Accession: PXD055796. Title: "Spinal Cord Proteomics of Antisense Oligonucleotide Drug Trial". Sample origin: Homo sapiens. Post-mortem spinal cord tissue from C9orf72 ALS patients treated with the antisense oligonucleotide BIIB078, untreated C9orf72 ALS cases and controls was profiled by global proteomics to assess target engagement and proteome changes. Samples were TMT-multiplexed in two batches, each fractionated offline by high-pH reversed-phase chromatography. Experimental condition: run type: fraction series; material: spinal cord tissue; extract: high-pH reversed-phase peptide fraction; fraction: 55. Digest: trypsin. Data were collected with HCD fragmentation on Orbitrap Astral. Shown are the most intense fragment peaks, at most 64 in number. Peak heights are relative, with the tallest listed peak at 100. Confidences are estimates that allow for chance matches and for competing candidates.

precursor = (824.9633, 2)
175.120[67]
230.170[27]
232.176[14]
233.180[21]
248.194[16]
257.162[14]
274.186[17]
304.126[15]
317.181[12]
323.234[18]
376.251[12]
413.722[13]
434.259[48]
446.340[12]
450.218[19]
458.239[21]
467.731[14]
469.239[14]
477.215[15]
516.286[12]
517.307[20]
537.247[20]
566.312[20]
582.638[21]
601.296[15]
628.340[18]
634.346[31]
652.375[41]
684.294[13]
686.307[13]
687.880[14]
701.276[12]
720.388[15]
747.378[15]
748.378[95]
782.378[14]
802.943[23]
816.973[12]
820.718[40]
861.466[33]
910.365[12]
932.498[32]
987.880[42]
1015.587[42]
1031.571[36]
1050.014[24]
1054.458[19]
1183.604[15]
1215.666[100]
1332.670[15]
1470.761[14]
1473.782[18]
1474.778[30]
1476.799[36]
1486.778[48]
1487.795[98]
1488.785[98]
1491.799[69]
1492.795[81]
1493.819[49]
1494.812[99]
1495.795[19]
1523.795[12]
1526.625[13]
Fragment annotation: y1+ 175.120, y2+ 274.186, y5+ 517.307, y10+ 1015.587, y12+ 1215.666, b1+ 434.259, b3+ 634.346, b4+ 748.378, b5+ 861.466, b6+ 932.498, b7+ 1031.571, y2-NH3+ 257.162, a4+ 720.388
Proposed peptides: {"(+304.21)-EAENIAVTSGVVR": "high"}
Mods: a TMTpro tag on the N-terminus
Molecular formula: C64[13C]7H122N18[15N]2O24
Theoretical neutral mass: 1647.9116 Da
Matched intensity: 29%
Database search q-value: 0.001
Taxon: Homo sapiens
Cleavage: one end was not made by the enzyme
Order not shown by the fragments: A2-E3, S9-V11